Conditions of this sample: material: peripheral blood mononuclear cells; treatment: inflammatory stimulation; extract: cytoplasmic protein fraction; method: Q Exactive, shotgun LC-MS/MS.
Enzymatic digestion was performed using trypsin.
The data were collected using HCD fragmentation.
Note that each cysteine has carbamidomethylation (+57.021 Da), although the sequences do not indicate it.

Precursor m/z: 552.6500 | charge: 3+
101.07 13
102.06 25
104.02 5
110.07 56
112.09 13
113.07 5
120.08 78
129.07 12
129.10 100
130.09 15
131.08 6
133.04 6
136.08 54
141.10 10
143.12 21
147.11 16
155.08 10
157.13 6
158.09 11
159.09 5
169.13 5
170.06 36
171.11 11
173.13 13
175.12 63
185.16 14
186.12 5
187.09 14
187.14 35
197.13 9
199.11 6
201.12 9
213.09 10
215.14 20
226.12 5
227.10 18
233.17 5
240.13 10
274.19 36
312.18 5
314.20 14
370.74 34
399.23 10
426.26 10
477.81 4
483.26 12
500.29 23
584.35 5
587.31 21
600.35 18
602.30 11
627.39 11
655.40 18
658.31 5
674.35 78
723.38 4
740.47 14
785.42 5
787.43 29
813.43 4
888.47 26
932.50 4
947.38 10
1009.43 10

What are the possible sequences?
RIEKGALTLSSPEVR 0.90

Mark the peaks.
102.06 (imm. E), 112.09 (imm. R-NH3), 158.09 (y1-NH3), 175.12 (y1), 274.19 (y2), 399.23 (b3), 426.26 (b8-H2O 2+), 483.26 (y4-NH3), 500.29 (y4), 584.35 (b5), 587.31 (y5), 627.39 (a6), 655.40 (b6), 674.35 (y6), 787.43 (y7), 888.47 (y8)

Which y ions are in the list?
y1, y2, y4, y5, y6, y7 and y8.

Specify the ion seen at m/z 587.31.
mz=587.31; ion=y5; description=the last 5 residues (SPEVR), charge 1+

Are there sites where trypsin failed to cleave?
Missed cleavages: 2; C-terminal to R1 and K4.